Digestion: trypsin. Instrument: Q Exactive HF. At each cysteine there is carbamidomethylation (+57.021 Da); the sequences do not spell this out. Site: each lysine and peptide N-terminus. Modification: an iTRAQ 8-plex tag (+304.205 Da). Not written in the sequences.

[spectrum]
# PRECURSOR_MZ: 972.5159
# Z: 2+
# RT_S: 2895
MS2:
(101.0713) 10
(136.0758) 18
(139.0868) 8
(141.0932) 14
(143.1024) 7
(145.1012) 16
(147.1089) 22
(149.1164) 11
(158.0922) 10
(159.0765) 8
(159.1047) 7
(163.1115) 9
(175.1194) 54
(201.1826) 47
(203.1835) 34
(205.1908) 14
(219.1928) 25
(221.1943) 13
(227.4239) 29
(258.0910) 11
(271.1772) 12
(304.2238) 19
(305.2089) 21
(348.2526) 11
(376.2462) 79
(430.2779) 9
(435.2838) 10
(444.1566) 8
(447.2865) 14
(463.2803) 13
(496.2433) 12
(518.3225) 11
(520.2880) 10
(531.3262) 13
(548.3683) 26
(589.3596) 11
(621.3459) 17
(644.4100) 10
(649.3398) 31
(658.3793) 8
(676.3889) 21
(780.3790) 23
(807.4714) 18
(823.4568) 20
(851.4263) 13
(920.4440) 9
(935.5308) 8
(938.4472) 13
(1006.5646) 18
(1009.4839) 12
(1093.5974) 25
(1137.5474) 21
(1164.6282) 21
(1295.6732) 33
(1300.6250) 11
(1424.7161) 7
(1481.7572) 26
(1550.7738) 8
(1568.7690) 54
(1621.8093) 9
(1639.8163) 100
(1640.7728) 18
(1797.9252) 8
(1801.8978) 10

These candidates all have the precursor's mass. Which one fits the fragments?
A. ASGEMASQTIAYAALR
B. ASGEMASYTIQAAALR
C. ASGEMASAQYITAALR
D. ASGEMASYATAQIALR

C, sequence ASGEMASAQYITAALR.

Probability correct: 0.90
Matched peaks: y1 at 175.12, y4 at 430.28, y5 at 531.33, y6 at 644.41, y7 at 807.47, y8 at 935.53, y9 at 1006.56, y10 at 1093.60, y11 at 1164.63, y12 at 1295.67, y13 at 1424.72, y14 at 1481.76, y15 at 1568.77, b1 at 376.25, b2 at 463.28, b4 at 649.34, b5 at 780.38, b6 at 851.43, b7 at 938.45, b8 at 1009.48, b9 at 1137.55, b10 at 1300.63, y1-NH3 at 158.09, y2-NH3 at 271.18, y15-H2O at 1550.77, b7-H2O at 920.44, b14-NH3 at 1639.82, a1 at 348.25, a2 at 435.28, a4 at 621.35, int. AS at 159.08, Imm-Q at 101.07, Imm-Y at 136.08